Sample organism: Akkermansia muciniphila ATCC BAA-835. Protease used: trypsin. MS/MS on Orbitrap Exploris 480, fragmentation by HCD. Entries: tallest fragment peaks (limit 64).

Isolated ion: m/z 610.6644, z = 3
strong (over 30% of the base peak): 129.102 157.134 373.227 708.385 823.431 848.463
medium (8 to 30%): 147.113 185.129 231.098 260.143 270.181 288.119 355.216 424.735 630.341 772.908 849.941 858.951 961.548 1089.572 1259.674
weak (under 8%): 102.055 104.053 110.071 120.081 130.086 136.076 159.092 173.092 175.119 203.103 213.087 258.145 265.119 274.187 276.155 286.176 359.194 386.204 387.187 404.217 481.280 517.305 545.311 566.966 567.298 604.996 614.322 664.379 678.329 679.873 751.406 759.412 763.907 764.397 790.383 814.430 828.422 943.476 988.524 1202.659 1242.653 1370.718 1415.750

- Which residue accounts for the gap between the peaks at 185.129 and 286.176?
  Spacing 101.047 -> threonine (T), residue mass 101.048.

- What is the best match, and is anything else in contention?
  IATEGVGITERWLQEK, 0.99

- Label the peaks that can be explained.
  102.055 -> imm. E, 129.102 -> y1-18, 130.086 -> y1-17, 147.113 -> y1, 157.134 -> a2, 159.092 -> imm. W, 173.092 -> internal AT, 185.129 -> b2, 203.103 -> internal TE-28, 213.087 -> internal TE-18, 231.098 -> internal TE, 258.145 -> y2-18, 270.181 -> internal VGI, 276.155 -> y2, 286.176 -> b3, 288.119 -> internal TEG, 386.204 -> y3-18, 387.187 -> y3-17, 404.217 -> y3, 630.341 -> y10(2+), 679.873 -> y11(2+), 708.385 -> y12(2+), 763.907 -> y13-18(2+), 764.397 -> y13-17(2+), 772.908 -> y13(2+), 814.430 -> y14-18(2+), 823.431 -> y14(2+), 849.941 -> y15-18(2+), 858.951 -> y15(2+), 988.524 -> y7, 1089.572 -> y8, 1202.659 -> y9, 1242.653 -> y10-17, 1259.674 -> y10, 1415.750 -> y12
Likely interfering peptide: MKLPSFITAGR, charge 2, m/z 610.85; its peaks: 175.119 -> y1, 260.143 -> b2, 373.227 -> b3, 664.379 -> y6, 751.406 -> y7, 848.463 -> y8, 961.548 -> y9